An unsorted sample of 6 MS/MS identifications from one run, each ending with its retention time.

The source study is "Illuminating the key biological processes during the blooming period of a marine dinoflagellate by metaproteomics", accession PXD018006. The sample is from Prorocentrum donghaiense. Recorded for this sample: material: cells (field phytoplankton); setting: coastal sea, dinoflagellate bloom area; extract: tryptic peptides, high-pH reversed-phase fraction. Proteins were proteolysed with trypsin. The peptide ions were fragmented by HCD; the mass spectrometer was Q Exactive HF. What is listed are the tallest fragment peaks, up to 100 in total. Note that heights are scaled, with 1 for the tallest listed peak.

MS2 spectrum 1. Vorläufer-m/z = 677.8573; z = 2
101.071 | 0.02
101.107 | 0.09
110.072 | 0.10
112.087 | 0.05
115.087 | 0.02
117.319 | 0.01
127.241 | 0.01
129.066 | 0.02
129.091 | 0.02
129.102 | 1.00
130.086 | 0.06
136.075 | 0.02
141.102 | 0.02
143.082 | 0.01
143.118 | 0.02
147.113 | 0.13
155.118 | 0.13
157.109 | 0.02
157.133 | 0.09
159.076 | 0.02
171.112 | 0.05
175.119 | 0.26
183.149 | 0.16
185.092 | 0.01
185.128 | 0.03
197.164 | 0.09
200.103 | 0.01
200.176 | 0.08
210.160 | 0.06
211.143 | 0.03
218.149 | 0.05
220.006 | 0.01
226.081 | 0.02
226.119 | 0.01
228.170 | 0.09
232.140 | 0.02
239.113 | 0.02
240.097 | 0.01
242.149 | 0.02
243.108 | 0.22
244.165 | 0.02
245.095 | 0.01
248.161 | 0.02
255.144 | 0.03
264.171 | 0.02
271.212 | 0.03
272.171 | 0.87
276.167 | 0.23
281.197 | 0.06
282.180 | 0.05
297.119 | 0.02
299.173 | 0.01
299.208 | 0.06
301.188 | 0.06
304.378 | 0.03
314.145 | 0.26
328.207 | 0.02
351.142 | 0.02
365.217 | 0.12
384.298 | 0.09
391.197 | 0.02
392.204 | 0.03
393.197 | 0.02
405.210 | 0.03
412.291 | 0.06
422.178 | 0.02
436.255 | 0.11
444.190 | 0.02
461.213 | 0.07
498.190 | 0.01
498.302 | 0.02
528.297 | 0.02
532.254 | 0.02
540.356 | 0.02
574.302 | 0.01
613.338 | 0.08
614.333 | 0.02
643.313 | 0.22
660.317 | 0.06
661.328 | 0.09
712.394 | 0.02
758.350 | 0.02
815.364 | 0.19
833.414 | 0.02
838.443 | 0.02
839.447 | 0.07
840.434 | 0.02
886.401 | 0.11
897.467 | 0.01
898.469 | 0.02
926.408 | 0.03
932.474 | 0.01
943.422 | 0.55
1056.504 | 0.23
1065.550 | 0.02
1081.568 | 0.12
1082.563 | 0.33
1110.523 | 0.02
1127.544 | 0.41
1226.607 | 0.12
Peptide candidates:
1) KVALGAGDTHETR, very high, 99%
Fragment annotation: y1 at 175.12, y2 at 276.17, y3 at 405.21, y5 at 643.31, y6 at 758.35, y7 at 815.36, y8 at 886.40, y9 at 943.42, y10 at 1056.50, y11 at 1127.54, y12 at 1226.61, b2 at 228.17, b3 at 299.21, b4 at 412.29, b6 at 540.36, b8 at 712.39, y1-H2O at 157.11, y11-NH3 at 1110.52, b2-H2O at 210.16, b2-NH3 at 211.14, b3-H2O at 281.20, b3-NH3 at 282.18, a1 at 101.11, a2 at 200.18, a3 at 271.21, a4 at 384.30, internal ALG at 242.15, internal LGAG at 299.17, imm. H at 110.07, imm. R-NH3 at 112.09
Eluted at 13.1 min

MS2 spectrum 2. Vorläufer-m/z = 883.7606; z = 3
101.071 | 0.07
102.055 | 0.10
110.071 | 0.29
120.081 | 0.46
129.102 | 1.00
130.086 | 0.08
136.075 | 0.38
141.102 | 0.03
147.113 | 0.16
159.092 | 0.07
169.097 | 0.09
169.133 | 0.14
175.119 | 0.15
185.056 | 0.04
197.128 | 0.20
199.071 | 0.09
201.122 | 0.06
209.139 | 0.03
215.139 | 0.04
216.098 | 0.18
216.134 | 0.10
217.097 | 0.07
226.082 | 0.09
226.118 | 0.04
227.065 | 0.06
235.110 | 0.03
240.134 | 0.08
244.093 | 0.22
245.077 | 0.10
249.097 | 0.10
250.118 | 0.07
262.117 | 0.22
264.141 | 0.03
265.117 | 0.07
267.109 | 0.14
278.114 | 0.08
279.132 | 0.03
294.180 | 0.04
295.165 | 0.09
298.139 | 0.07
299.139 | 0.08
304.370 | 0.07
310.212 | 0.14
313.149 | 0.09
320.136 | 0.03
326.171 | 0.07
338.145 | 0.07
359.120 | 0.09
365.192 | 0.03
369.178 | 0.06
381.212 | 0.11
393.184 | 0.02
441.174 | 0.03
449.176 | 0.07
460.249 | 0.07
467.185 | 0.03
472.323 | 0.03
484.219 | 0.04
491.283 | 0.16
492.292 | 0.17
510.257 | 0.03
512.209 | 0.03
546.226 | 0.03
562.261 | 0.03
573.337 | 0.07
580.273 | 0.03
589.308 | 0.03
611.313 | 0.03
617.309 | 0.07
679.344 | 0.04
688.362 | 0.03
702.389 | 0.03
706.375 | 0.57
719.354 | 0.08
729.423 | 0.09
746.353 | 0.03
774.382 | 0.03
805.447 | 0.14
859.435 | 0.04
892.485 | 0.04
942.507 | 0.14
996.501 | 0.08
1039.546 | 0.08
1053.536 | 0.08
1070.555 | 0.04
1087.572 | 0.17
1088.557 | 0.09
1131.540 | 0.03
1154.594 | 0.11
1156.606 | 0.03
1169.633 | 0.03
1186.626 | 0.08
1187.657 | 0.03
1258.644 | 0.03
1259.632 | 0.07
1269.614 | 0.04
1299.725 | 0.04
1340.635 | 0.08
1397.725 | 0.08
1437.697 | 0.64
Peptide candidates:
1) NEDEDATDKTFTLVQHVPVESFK, very high, 99%
Fragment annotation: y1 at 147.11, y2 at 294.18, y3 at 381.21, y4 at 510.26, y6 at 706.38, y7 at 805.45, y8 at 942.51, y9 at 1070.56, y10 at 1169.63, b2 at 244.09, b3 at 359.12, y1-H2O at 129.10, y1-NH3 at 130.09, y6-H2O at 688.36, y9-NH3 at 1053.54, b2-H2O at 226.08, b2-NH3 at 227.07, a2 at 216.10, internal PVE at 326.17, internal VQH at 365.19, imm. Q at 101.07, imm. E at 102.06, imm. H at 110.07, imm. F at 120.08
Eluted at 40.5 min

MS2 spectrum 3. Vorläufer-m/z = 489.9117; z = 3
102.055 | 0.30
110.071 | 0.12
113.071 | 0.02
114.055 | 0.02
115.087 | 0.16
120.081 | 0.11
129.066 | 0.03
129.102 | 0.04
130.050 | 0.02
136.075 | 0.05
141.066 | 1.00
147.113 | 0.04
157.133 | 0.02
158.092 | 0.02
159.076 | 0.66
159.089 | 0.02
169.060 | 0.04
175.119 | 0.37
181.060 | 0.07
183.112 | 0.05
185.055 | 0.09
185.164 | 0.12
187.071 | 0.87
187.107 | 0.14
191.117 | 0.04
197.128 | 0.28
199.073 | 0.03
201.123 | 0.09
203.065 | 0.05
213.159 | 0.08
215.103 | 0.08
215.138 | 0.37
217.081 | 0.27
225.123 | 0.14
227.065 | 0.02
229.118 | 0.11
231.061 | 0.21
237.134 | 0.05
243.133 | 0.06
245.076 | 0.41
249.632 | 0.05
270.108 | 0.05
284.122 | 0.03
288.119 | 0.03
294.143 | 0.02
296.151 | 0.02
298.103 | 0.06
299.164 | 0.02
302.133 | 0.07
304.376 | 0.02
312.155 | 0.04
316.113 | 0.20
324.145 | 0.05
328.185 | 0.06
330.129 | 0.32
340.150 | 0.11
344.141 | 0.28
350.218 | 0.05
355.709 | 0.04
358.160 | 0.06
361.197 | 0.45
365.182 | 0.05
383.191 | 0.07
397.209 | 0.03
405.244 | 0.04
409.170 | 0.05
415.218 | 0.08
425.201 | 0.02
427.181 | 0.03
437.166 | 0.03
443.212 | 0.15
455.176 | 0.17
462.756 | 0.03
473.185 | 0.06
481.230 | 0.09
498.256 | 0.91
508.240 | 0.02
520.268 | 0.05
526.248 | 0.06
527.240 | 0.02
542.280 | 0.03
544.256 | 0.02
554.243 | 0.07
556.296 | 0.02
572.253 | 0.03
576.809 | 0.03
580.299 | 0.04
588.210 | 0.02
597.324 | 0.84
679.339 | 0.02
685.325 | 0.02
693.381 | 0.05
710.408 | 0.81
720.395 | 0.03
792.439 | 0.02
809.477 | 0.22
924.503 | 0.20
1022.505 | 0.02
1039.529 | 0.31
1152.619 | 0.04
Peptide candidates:
1) ADELDDVLVHWR, very high, 99%
Fragment annotation: y1 at 175.12, y2 at 361.20, y3 at 498.26, y3²⁺ at 249.63, y4 at 597.32, y4²⁺ at 299.16, y5 at 710.41, y5²⁺ at 355.71, y6 at 809.48, y6²⁺ at 405.24, y7 at 924.50, y7²⁺ at 462.76, y8 at 1039.53, y8²⁺ at 520.27, y9 at 1152.62, y9²⁺ at 576.81, b2 at 187.07, b3 at 316.11, y1-NH3 at 158.09, y3-NH3 at 481.23, y4-NH3 at 580.30, y5-NH3 at 693.38, y8-NH3 at 1022.51, b2-H2O at 169.06, b3-H2O at 298.10, a2 at 159.08, a3 at 288.12, internal VL-CO at 185.16, internal DV-CO at 187.11, internal LD-CO at 201.12, internal DD-CO at 203.07, internal VL at 213.16, internal DV at 215.10, internal EL-CO at 215.14, internal DE-CO at 217.08, internal EL-H2O at 225.12, internal DE-H2O at 227.07, internal LD at 229.12, internal DD at 231.06, internal VH at 237.13, internal EL at 243.13, internal DE at 245.08, internal HW-CO at 296.15, internal HW at 324.15, internal DVL at 328.19, internal DDV at 330.13, internal DEL-H2O at 340.15, internal LVH at 350.22, internal DEL at 358.16, internal LDDV at 443.21, internal DELD at 473.19, imm. E at 102.06, imm. H at 110.07, imm. W at 159.09
Eluted at 45.5 min

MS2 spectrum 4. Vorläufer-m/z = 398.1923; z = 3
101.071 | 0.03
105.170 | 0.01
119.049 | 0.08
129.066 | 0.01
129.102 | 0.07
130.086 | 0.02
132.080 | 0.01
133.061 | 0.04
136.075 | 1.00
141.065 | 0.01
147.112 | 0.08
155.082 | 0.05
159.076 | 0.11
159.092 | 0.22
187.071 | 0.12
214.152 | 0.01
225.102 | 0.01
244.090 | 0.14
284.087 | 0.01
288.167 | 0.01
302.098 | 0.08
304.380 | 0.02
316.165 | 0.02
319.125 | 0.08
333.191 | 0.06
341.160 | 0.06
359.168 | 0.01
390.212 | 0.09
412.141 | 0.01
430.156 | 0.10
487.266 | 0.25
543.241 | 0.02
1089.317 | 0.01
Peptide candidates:
1) DADQIYPGWK, very high, 99%
Fragment annotation: y1 at 147.11, y2 at 333.19, y3 at 390.21, y4 at 487.27, b2 at 187.07, b3 at 302.10, b4 at 430.16, b5 at 543.24, y1-H2O at 129.10, y1-NH3 at 130.09, y2-NH3 at 316.17, b3-H2O at 284.09, a2 at 159.08, internal PG at 155.08, internal DQ at 244.09, internal PGW at 341.16, imm. Q at 101.07, imm. Y at 136.08, imm. W at 159.09
Eluted at 33.2 min

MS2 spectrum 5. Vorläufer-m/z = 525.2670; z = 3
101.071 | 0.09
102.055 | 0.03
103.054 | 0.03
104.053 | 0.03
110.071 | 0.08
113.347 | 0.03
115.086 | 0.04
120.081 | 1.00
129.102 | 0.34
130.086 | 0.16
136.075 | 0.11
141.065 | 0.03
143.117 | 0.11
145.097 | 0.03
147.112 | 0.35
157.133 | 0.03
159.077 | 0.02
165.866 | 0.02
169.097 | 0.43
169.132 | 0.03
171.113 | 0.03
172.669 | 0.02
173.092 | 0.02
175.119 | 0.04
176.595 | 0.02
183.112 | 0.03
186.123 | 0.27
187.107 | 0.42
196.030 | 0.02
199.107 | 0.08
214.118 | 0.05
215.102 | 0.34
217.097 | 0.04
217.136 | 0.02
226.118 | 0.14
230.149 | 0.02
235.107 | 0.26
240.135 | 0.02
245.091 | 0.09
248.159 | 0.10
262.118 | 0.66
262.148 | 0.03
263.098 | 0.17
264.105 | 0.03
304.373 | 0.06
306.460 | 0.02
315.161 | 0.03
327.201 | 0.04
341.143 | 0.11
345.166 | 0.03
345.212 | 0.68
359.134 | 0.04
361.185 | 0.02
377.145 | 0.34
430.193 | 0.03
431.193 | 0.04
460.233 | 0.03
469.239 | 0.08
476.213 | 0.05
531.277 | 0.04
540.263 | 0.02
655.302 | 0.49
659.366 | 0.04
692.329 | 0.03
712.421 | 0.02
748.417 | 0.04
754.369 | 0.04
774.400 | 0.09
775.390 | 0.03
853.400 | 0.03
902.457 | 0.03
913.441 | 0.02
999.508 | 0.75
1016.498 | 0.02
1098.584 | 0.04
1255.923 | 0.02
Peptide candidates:
1) VDFNVPQDKADPTK, very high, 99%
Fragment annotation: y1 at 147.11, y2 at 248.16, y3 at 345.21, y5 at 531.28, y6 at 659.37, y7 at 774.40, y8 at 902.46, y9 at 999.51, y10 at 1098.58, b2 at 215.10, b4 at 476.21, y1-H2O at 129.10, y1-NH3 at 130.09, y2-H2O at 230.15, y3-H2O at 327.20, b6-NH3 at 655.30, a2 at 187.11, internal PT-CO at 171.11, internal NV-CO at 186.12, internal PT at 199.11, internal NV at 214.12, internal PQ at 226.12, internal FN at 262.12, internal PQD at 341.14, internal FNV at 361.19, internal DFN at 377.15, internal DKAD at 430.19, internal PQDK at 469.24, imm. Q at 101.07, imm. F at 120.08
Eluted at 24.3 min

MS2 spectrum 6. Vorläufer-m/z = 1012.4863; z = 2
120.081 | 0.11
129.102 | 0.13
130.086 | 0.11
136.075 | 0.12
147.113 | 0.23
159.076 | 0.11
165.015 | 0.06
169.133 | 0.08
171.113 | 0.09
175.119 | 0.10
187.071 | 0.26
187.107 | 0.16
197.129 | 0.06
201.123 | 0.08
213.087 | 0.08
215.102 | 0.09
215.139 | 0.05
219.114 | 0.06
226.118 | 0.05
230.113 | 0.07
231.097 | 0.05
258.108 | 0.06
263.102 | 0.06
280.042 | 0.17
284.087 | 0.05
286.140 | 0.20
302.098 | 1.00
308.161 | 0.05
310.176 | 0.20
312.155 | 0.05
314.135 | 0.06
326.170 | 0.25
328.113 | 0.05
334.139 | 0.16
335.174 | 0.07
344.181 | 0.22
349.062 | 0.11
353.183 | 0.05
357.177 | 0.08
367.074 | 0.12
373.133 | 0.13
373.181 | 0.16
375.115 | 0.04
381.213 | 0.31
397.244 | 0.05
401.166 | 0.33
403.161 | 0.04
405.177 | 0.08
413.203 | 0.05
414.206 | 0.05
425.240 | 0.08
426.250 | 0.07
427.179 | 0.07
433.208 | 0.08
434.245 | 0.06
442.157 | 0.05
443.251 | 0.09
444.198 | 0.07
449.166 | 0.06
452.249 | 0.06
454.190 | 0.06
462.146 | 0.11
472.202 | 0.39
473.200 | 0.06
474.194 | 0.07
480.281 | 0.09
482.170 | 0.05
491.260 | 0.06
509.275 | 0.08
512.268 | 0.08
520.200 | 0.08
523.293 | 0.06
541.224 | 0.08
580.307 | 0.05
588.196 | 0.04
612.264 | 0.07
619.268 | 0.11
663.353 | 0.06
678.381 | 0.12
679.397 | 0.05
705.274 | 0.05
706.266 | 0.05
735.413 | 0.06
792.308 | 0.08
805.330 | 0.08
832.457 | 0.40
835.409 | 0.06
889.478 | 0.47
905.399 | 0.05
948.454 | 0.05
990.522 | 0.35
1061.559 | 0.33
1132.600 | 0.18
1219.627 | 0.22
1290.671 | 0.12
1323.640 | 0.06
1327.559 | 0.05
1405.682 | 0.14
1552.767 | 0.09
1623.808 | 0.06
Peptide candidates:
1) DADVAFDASAATGPGPAVTYK, very high, 99%
Fragment annotation: y1 at 147.11, y2 at 310.18, y6 at 678.38, y8 at 832.46, y9 at 889.48, y10 at 990.52, y11 at 1061.56, y12 at 1132.60, y13 at 1219.63, y14 at 1290.67, y15 at 1405.68, y16 at 1552.77, y17 at 1623.81, b2 at 187.07, b3 at 302.10, b4 at 401.17, b5 at 472.20, b6 at 619.27, b8 at 805.33, y1-H2O at 129.10, y1-NH3 at 130.09, b3-H2O at 284.09, b5-H2O at 454.19, a2 at 159.08, internal VA at 171.11, internal DV-CO at 187.11, internal VT at 201.12, internal DV at 215.10, internal AF at 219.11, internal GPA at 226.12, internal ASA at 230.11, internal FD at 263.10, internal ADV at 286.14, internal AFD at 334.14, internal ADVA at 357.18, internal AFDA at 405.18, internal DVAF at 433.21, imm. F at 120.08, imm. Y at 136.08
Eluted at 35.5 min